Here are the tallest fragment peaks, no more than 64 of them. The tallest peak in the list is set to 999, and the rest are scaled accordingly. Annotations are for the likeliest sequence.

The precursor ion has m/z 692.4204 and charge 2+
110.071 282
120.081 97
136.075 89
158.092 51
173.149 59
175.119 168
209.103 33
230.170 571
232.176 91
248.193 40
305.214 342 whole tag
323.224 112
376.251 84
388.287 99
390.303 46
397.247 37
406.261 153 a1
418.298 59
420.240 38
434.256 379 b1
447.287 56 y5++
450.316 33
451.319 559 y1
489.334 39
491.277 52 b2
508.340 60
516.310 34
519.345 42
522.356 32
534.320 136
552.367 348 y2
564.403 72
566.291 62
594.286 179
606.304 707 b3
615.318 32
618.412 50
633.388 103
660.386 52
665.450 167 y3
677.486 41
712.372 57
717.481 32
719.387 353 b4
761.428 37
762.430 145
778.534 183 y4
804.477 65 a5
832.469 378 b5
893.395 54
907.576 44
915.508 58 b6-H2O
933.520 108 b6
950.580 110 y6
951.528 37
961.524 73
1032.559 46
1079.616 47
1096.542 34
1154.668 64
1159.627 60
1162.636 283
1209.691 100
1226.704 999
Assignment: [TMTpro]-EGDLLTK[TMTpro] (confidence 99%)
Calculated mass: 1382.8266 Da
Error: -0.3 ppm
Share of listed intensity explained: 44%
Bonds covered: 6 of 6
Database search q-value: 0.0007
Observed mass: 1382.826 Da
Order taken from the database: none

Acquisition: Taxon: Mus musculus. The sample: material: chondrocytes; extract: total protein (unenriched); fraction: 01. The protease here was trypsin. The instrument was Orbitrap Fusion Lumos.